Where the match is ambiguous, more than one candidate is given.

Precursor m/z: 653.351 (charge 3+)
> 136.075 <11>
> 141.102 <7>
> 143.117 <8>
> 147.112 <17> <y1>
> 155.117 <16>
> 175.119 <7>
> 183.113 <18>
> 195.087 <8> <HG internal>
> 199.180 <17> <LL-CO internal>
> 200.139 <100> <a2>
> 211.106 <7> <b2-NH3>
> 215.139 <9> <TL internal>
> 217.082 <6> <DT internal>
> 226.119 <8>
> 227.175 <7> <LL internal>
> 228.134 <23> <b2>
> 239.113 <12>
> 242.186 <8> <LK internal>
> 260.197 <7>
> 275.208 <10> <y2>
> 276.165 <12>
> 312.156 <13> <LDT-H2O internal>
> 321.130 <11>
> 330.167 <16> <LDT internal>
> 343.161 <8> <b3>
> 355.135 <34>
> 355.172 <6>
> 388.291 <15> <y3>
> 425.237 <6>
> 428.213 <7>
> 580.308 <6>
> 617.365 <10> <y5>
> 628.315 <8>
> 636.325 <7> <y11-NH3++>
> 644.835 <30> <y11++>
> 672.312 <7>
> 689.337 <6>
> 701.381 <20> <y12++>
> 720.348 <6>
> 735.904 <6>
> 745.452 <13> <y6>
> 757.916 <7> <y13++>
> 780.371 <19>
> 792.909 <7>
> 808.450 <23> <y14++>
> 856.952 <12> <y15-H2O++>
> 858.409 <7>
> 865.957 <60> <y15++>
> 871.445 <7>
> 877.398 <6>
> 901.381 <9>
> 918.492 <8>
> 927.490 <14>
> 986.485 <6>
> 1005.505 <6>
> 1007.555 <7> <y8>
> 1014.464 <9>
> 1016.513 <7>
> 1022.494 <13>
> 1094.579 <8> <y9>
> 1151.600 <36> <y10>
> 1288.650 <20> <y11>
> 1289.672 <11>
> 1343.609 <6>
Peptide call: NLDTLLHGSFDKNDLKK 99%
Chemical formula: C86H140N24O28
Explained intensity: 60%
Backbone bonds with an ion: 13 of 16
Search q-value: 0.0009
Protein match: Pyruvate, phosphate dikinase (ppdK, E6MEY3)
Position in protein: 381-397
Order not shown by the fragments: N1-L2, F10-D11, N13-D14

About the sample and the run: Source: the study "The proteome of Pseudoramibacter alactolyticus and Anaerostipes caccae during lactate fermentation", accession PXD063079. Species listed for the study: Anaerostipes caccae and Pseudoramibacter alactolyticus. Enzymatic digestion was performed using trypsin. The peptide ions were fragmented by HCD; the mass spectrometer was Q Exactive.